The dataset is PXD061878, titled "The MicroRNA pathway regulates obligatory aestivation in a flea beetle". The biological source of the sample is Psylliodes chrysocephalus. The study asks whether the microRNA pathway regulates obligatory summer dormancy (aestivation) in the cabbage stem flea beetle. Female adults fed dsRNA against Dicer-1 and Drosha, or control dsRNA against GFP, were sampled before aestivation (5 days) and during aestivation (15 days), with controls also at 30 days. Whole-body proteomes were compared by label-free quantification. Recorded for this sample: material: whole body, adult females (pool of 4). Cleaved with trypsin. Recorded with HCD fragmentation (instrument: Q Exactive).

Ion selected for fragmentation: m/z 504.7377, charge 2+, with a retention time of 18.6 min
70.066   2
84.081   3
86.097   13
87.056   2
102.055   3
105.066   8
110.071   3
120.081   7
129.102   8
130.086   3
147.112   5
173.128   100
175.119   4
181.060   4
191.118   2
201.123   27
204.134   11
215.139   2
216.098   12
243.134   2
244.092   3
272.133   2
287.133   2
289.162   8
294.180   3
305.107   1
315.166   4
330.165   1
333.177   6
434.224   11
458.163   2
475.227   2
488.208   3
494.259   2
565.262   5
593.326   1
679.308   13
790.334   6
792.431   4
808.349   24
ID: SLENMTEGK, 99%
Modifications: none
Elemental formula: C40H69N11O17S
Monoisotopic mass: 1007.4594 Da
Mass error: +1.5 ppm
Bond coverage: 7 of 8
Source protein: Titin (PSYICH_LOCUS13344, A0A9P0D1M7)
Measured neutral mass: 1007.461 Da
Fragment assignments:
147.112	y1
204.134	y2
333.177	y3
434.224	y4
565.262	y5
679.308	y6
808.349	y7
201.123	b2
330.165	b3
129.102	y1-H2O
130.086	y1-NH3
315.166	y3-H2O
790.334	y7-H2O
173.128	a2
215.139	internal LE-CO
216.098	internal EN-CO
243.134	internal LE
244.092	internal EN
84.081	imm K-NH3
86.097	imm L/I
87.056	imm N
102.055	imm E